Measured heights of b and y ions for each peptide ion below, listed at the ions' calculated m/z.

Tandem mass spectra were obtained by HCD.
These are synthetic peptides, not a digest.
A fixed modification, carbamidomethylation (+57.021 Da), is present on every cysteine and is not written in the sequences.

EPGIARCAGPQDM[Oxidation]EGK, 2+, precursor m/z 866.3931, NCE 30
204.134 (0.35) y_2
480.212 (0.29) y_4
753.345 (0.12) y_14++
793.340 (0.06) b_15++
801.872 (1.00) y_15++
820.351 (0.06) y_7
855.414 (0.12) b_8
877.372 (0.12) y_8
912.436 (0.18) b_9
1137.547 (0.06) b_11
1252.574 (0.29) b_12

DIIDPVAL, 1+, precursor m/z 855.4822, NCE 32
203.139 (0.13) y_2
229.118 (0.76) b_2
302.207 (0.09) y_3
342.202 (0.14) b_3
399.260 (1.00) y_4
457.229 (0.26) b_4
514.287 (0.10) y_5
554.282 (0.26) b_5
653.350 (0.17) b_6
724.388 (0.21) b_7

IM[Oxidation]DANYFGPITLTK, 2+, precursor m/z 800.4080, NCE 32
147.113 (0.18) y_1
248.160 (0.32) y_2
261.127 (0.42) b_2
361.245 (0.22) y_3
376.154 (0.64) b_3
447.191 (0.19) b_4
462.292 (0.50) y_4
561.234 (0.11) b_5
672.429 (0.41) y_6
724.297 (0.09) b_6
729.451 (1.00) y_7
871.365 (0.03) b_7
876.519 (0.89) y_8
928.387 (0.03) b_8
1039.582 (0.42) y_9
1153.625 (0.42) y_10
1224.662 (0.19) y_11
1339.689 (0.49) y_12
1486.725 (0.01) y_13

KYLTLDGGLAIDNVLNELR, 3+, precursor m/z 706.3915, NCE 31
175.119 (0.13) y_1
288.203 (0.13) y_2
405.250 (0.06) b_3
417.246 (0.07) y_3
424.729 (0.01) b_8++
481.271 (0.02) b_9++
516.790 (0.04) b_10++
531.289 (0.39) y_4
573.332 (0.01) b_11++
619.381 (0.10) b_5
630.845 (0.03) b_12++
644.373 (1.00) y_5
687.867 (0.03) b_13++
734.408 (0.04) b_6
737.401 (0.09) b_14++
743.441 (0.16) y_6
791.430 (0.02) b_7
848.451 (0.18) b_8
857.484 (0.24) y_7
915.486 (0.01) b_17++
961.535 (0.25) b_9
972.511 (0.45) y_8
1032.572 (0.45) b_10
1085.595 (0.13) y_9
1145.656 (0.07) b_11
1156.632 (0.05) y_10
1260.683 (0.06) b_12
1374.726 (0.05) b_13

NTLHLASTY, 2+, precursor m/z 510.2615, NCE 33
182.081 (1.00) y_1
216.098 (0.09) b_2
283.129 (0.24) y_2
329.182 (0.03) b_3
370.161 (0.02) y_3
466.241 (0.36) b_4
579.325 (0.31) b_5
650.362 (0.34) b_6
691.341 (0.01) y_6
737.394 (0.11) b_7
804.425 (0.03) y_7
838.442 (0.03) b_8

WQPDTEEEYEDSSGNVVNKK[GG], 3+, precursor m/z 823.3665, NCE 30
261.156 (0.19) y_1
315.145 (0.64) b_2
389.251 (0.26) y_2
503.294 (0.47) y_3
523.783 (0.02) y_9++
581.297 (0.02) y_10++
602.362 (0.49) y_4
628.273 (0.01) b_5
701.430 (0.12) y_5
727.350 (0.02) y_12++
757.315 (0.03) b_6
791.871 (0.01) y_13++
815.473 (0.08) y_6
856.392 (0.02) y_14++
872.495 (0.20) y_7
886.358 (0.04) b_7
920.913 (0.02) y_15++
959.527 (0.15) y_8
971.437 (0.06) y_16++
1015.400 (0.09) b_8
1028.951 (0.02) y_17++
1046.559 (0.16) y_9
1077.477 (1.00) y_18++
1161.586 (0.15) y_10
1178.464 (0.03) b_9
1290.628 (0.10) y_11
1307.506 (0.01) b_10
1453.692 (0.07) y_12
1582.734 (0.03) y_13
1711.777 (0.02) y_14

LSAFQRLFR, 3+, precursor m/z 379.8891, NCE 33
175.119 (0.20) y_1
201.123 (0.03) b_2
296.190 (0.01) y_4++
322.187 (0.05) y_2
360.219 (0.03) y_5++
433.753 (0.09) y_6++
435.271 (0.08) y_3
469.272 (0.34) y_7++
512.788 (1.00) y_8++
703.389 (0.08) b_6

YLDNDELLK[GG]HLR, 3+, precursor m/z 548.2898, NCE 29
175.119 (0.08) y_1
277.155 (0.08) b_2
288.203 (0.07) y_2
334.204 (0.02) y_4++
390.746 (0.02) y_5++
392.182 (0.02) b_3
425.262 (0.18) y_3
447.288 (0.03) y_6++
511.809 (0.07) y_7++
569.322 (0.08) y_8++
626.344 (0.16) y_9++
667.400 (0.17) y_4
683.857 (1.00) y_10++
740.399 (0.44) y_11++
780.484 (0.15) y_5
893.568 (0.08) y_6
1022.611 (0.03) y_7
1137.637 (0.02) y_8

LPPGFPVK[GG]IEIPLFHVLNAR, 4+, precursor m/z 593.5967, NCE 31
175.119 (0.05) y_1
211.144 (0.39) b_2
355.209 (0.14) y_6++
428.743 (0.07) y_7++
473.283 (0.24) y_4
512.287 (0.20) b_5
533.811 (1.00) y_9++
555.326 (0.14) y_13+++
572.352 (0.13) y_5
590.353 (0.34) y_10++
620.700 (0.30) y_15+++
654.875 (0.34) y_11++
669.723 (0.11) y_16+++
708.408 (0.08) b_7
709.410 (0.27) y_6
711.417 (0.45) y_12++
721.081 (0.70) y_18+++
753.432 (0.18) y_19+++
832.486 (0.08) y_13++
856.479 (0.20) y_7
930.546 (0.21) y_15++
1066.616 (0.27) y_9